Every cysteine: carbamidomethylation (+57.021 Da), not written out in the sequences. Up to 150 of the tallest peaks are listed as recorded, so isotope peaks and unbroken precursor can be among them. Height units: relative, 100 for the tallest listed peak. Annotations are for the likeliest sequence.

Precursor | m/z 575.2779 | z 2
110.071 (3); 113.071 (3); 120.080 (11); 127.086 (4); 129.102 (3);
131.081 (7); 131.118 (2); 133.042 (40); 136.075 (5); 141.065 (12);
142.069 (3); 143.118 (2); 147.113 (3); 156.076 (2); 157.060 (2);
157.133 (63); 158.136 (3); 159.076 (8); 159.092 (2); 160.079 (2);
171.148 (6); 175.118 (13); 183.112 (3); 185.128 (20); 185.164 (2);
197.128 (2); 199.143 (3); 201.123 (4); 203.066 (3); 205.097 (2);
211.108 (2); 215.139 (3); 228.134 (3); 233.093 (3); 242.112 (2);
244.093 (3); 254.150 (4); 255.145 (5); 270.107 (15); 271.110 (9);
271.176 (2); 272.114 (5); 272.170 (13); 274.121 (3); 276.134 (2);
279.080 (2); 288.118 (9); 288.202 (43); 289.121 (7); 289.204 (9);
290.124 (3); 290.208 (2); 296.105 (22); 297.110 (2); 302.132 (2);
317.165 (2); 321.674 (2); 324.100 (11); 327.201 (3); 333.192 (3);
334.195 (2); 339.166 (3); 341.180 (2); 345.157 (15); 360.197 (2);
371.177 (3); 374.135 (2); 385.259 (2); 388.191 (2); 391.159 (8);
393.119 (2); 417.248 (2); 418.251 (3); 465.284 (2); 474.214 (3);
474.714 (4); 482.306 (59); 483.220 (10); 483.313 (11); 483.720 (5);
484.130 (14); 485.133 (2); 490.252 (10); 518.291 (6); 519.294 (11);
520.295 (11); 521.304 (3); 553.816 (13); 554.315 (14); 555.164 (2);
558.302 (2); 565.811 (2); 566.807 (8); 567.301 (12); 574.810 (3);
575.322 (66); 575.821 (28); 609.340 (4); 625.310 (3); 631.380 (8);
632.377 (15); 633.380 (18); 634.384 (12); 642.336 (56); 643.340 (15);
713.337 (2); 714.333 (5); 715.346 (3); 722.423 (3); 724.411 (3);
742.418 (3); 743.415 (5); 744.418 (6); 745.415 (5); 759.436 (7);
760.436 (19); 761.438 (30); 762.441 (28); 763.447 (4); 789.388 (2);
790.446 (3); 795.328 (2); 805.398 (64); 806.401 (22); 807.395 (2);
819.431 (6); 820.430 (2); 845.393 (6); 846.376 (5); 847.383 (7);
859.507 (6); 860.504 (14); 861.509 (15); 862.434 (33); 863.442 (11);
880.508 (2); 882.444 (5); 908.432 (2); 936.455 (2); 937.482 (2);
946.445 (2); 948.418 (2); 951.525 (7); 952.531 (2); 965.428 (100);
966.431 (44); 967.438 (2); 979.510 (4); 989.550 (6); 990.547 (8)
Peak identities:
175.118	y1+
272.170	y2+
385.259	y3+
482.306	y4+
642.336	y5+
321.674	y5++
805.398	y6+
965.428	y7+
483.220	y7++
185.128	b2+
345.157	b3+
255.145	y2-NH3+
465.284	y4-NH3+
625.310	y5-NH3+
157.133	a2+
317.165	a3+
274.121	int. IC
296.105	int. CY-CO
324.100	int. CY
484.130	int. CYC
133.042	C(cam) immonium
136.075	Y immonium
158.136	a2+ isotope
297.110	int. CY-CO isotope
483.313	y4+ isotope
483.720	y7++ isotope
485.133	int. CYC isotope
643.340	y5+ isotope
806.401	y6+ isotope
966.431	y7+ isotope
967.438	y7+ 2nd isotope
Top hit: AICYCPLPR, 99%
Molecular formula: C50H80N14O13S2
Precursor mass error: -5.1 ppm
Intensity explained: 44%
Taxon: Homo sapiens
Precursor neutral mass: 1148.541 Da
Stretches of unproven order: A1-I2

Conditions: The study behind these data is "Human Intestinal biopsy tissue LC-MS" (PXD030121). The sample derives from Homo sapiens. Conditions of this sample: material: colon biopsy tissue; clinical group: severe ulcerative colitis; treatment: none (no infliximab history). Digestion enzyme: trypsin. Fragmentation by HCD; spectra measured on Orbitrap Exploris 480.